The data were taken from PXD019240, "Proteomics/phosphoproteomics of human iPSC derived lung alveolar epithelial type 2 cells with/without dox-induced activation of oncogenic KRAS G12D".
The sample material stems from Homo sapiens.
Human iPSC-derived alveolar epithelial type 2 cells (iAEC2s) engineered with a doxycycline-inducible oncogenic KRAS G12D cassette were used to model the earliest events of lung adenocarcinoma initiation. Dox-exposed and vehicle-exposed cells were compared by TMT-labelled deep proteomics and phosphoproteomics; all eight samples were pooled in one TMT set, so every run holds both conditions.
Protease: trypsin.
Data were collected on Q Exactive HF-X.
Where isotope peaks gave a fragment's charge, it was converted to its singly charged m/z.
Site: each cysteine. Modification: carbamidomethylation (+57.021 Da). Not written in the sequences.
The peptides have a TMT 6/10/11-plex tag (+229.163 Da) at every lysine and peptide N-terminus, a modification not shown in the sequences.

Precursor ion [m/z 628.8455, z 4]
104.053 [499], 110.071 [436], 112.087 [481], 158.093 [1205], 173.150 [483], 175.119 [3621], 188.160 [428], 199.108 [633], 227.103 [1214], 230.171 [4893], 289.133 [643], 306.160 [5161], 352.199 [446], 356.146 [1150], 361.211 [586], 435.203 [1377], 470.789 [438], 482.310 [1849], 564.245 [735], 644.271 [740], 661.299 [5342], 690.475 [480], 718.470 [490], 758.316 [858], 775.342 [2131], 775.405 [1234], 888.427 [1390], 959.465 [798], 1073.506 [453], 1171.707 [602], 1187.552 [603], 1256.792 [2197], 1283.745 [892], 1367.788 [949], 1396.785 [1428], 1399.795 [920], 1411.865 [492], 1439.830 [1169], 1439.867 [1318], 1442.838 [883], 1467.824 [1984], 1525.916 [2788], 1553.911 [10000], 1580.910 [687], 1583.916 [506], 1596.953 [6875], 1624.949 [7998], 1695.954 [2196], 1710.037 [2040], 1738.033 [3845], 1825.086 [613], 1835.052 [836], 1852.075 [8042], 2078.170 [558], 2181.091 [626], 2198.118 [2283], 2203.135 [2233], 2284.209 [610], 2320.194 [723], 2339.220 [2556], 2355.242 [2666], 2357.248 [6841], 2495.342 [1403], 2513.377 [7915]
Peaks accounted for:
mz,ion
104.053,immonium M
112.087,immonium R-NH3
158.093,y1-NH3
175.119,y1
199.108,int(PE-CO)
227.103,int(PE)
230.171,intact tag
289.133,y2-NH3
306.160,y2
356.146,int(PEE)
361.211,b1
435.203,y3
564.245,y4
644.271,y5-NH3
661.299,y5
690.475,a2
718.470,b2
758.316,y6-NH3
775.342,y6
888.427,y7
959.465,y8
1073.506,y9
1187.552,y10
1411.865,a6
1439.867,b6
1525.916,a7
1553.911,b7
1596.953,a8
1624.949,b8
1710.037,a9
1738.033,b9
1835.052,b10-NH3
1852.075,b10
2078.170,b12
Rank 1: MKSYKNNALNPEEMR, probability 0.99
Modified residues: only the fixed ones
Mass error: -0.7 ppm
Share of listed intensity explained: 62%
Backbone bonds with an ion: 12 of 14
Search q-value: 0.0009
Taxon: Homo sapiens
Neutral mass: 2511.353 Da
Residues whose order the peaks leave open: S3-K5